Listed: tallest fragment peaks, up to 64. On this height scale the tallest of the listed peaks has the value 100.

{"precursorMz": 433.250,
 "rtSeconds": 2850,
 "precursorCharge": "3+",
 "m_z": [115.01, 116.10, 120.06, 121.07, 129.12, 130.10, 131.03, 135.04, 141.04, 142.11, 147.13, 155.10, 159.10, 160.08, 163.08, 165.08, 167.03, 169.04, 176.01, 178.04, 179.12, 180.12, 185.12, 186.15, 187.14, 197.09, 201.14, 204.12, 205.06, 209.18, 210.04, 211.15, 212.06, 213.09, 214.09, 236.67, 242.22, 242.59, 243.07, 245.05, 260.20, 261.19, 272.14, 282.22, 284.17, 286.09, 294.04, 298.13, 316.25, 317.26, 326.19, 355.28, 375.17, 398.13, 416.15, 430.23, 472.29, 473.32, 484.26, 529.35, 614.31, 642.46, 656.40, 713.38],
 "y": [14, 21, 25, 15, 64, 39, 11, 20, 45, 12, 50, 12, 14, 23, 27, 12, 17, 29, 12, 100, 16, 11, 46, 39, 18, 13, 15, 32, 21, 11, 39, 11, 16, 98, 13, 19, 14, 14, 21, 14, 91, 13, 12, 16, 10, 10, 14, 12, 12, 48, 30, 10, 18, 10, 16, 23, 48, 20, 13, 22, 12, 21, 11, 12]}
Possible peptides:
- [Carbamidomethyl]-VLKEDALPDLK (confidence 0.25)
- VLKE[Carbamidomethyl]DALPDLK (confidence 0.20)
- VLKED[Carbamidomethyl]ALPDLK (confidence 0.20)
- VLK[Carbamidomethyl]EDALPDLK (confidence 0.10)
- another sequence or form (confidence 0.25)
Identified fragments (best match):
147.13: y1 +K
260.20: y2 +L
375.17: y3 +D
472.29: y4 +P
656.40: y6 +AL
642.46: b5
713.38: b6 +A
129.12: a1 or y1-18
242.22: a2 or y2-18
473.32: y4+i

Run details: Enzymatic digestion was performed using trypsin. Fragmentation was carried out by HCD. Low-resolution MS/MS; allow 0.5 m/z on fragment masses.